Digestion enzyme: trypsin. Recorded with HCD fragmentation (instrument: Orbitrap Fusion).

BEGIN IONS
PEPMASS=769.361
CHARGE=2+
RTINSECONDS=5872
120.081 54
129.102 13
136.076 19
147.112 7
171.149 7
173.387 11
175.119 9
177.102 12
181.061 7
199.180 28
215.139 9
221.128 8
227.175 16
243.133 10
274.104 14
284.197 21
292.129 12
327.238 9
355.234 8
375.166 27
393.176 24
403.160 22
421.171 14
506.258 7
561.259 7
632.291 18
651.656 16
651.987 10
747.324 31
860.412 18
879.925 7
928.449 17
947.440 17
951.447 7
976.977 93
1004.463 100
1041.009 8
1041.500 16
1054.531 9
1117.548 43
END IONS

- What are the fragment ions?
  {"y10": 1004.463, "Imm-F": 120.081, "y11": 1117.548, "y7": 747.324, "a4": 393.176, "b4-H2O": 403.160, "y8": 860.412, "y6": 632.291, "y9": 947.440, "b3": 274.104, "b4": 421.171, "y1-H2O": 129.102, "internal SGF": 292.129, "y5": 561.259, "y1": 147.112}

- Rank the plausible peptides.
  #1 ESGFLGSLDANQGDK 99%

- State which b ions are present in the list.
  b3 and b4.

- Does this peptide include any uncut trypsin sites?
  There are none.

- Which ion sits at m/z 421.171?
  The ion observed at m/z 421.171 is b4. It represents the first 4 residues (ESGF), charge 1+.

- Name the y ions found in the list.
  y1, y5, y6, y7, y8, y9, y10 and y11.